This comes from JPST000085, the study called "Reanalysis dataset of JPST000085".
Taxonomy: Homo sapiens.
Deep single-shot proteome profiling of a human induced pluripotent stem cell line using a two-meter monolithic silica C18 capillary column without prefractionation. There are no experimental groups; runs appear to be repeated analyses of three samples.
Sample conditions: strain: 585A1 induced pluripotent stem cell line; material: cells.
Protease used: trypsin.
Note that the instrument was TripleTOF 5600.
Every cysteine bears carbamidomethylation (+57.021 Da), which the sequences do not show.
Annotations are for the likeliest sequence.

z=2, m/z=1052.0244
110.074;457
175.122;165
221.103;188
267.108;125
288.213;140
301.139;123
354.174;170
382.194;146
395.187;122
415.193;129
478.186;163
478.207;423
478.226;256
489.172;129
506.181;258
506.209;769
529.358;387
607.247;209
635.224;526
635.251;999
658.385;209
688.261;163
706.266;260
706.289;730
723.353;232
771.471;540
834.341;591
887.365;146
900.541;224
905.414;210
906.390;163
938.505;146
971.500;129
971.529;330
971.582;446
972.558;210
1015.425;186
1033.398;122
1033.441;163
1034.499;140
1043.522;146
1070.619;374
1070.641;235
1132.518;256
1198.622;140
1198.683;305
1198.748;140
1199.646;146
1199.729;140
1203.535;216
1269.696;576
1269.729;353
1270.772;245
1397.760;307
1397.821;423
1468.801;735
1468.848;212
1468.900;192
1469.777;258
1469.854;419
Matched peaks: {"175.122": "y1", "658.385": "y5", "771.471": "y6", "1070.619": "y9", "1198.683": "y10", "1269.729": "y11", "1397.760": "y12", "1468.801": "y13", "506.209": "b4", "635.251": "b5", "706.289": "b6", "834.341": "b7", "1033.441": "b9", "1132.518": "b10", "1203.535": "b11", "489.172": "b4-NH3", "688.261": "b6-H2O", "887.365": "b8-H2O", "1015.425": "b9-H2O", "478.207": "a4", "607.247": "a5", "1043.522": "precursor-NH3++", "267.108": "internal HE", "110.074": "immonium H"}
Proposed peptide: (pyro)-QEQHEAQAQVAELELQLR
Posterior probability: 0.99
Modified residues: cyclisation to pyroglutamate on the N-terminus
Theoretical neutral mass: 2102.0392 Da
Bond coverage: 11 of 17
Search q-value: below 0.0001
Protein match: Nuclear mitotic apparatus protein 1 (NUMA1, Q14980)
Residues: 664-681
Species: Homo sapiens
Residues whose order the peaks leave open: Q1-H4, E14-L17